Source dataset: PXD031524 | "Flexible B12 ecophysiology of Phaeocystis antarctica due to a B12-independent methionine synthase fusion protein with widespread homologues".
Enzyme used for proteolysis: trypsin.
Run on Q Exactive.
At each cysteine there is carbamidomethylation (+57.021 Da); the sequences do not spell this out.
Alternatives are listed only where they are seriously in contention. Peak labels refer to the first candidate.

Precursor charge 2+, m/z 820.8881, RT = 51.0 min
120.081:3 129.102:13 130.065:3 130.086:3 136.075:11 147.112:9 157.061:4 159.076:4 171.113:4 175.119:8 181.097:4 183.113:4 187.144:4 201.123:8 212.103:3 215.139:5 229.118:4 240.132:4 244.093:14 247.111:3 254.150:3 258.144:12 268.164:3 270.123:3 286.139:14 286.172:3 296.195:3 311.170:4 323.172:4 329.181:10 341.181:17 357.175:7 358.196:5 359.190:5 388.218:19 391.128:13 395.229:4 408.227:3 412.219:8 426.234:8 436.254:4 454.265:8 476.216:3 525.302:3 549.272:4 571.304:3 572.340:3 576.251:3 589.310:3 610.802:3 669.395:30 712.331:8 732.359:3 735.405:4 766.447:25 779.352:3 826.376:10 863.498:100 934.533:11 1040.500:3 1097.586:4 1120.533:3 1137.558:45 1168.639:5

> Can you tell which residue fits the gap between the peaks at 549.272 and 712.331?
A difference of 163.059 is observed; it matches tyrosine (Y), residue mass 163.063.

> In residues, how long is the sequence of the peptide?
Residue count: 14.

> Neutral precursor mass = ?
Using (m/z − 1.00728) × 2, the mass is 1639.762 Da.

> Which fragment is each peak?
147.11,y1
549.27,y4
712.33,y5
826.38,y6
1040.50,y8
1137.56,y9
229.12,b2
286.14,b3
357.18,b4
129.10,y1-H2O
130.09,y1-NH3
1120.53,y9-NH3
201.12,a2
258.14,a3
329.18,a4
244.09,internal DGA
391.13,internal DGAM(ox)
426.23,internal PTIN
136.08,Imm-Y

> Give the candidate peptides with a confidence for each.
IDGAM(ox)PTINYCLEK
Confidence in the match: very high, 99%
Other contenders: none close
Apparently also in the isolation window: SAVTIAYAPPPPTVQK, 2+, precursor 820.46. Ions: b2 159.08, b4 359.19, y5 572.34, y6 669.40, y7 766.45, y8 863.50, y9 934.53, y11 1168.64